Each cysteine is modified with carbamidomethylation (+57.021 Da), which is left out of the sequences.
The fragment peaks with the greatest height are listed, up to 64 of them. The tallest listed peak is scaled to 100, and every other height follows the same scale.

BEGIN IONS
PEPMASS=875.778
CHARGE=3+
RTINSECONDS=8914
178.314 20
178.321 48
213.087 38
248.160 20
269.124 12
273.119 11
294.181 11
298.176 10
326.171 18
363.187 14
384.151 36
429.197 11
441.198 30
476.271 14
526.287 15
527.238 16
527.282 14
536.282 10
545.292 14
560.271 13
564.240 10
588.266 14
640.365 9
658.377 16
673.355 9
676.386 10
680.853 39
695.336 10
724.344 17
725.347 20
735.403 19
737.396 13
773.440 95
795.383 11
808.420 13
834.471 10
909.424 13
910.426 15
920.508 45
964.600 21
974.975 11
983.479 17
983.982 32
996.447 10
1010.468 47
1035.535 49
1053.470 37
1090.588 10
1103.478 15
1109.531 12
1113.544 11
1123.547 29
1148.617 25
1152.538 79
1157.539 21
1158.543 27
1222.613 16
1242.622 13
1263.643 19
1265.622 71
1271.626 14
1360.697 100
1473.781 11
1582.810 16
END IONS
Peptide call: [+43.0058]-VSGQSTQHQGVLPDIDFPSIIDTK
Confidence: 55%
Competing matches: [+43.0058]-VSGQSTQHQGVLPDIDFPSILDTK (confidence 30%)
Mass alone cannot separate the I and L versions.
Neutral mass: 2624.312 Da
Assigned peaks under the best match: internal-PD 213.087, y2 248.160, b3-H2O 269.124, internal-SGQ 273.119, internal-PSI 298.176, internal-LPD 326.171, y3 363.187, internal-PDID 441.198, y4 476.271, internal-PSIID 526.287, b10++ 527.238, internal-PDIDF 588.266, y6-H2O 658.377, y6 676.386, y12++ 680.853, y13++ 737.396, y7 773.440, y8 920.508, b9 996.447, b19-NH3++ 1010.468, y9 1035.535, b10 1053.470, b21-NH3++ 1123.547, y10 1148.617, b11 1152.538, y11 1263.643, b12 1265.622, y12 1360.697, y13 1473.781

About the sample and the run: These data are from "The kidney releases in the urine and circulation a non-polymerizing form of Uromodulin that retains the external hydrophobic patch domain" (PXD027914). The study asks whether a non-polymerizing form of uromodulin that keeps the external hydrophobic patch (THP+EHP) exists in urine and serum. Uromodulin was immunoprecipitated from human urine (after removing polymerizing THP) or from serum and digested with trypsin or chymotrypsin to map its C terminus by LC-MS/MS with different fragmentation modes. Sample conditions: organism: Homo sapiens; method: Orbitrap Fusion Lumos, trypsin digest, EThcD. Digest: trypsin. The method of fragmentation was HCD.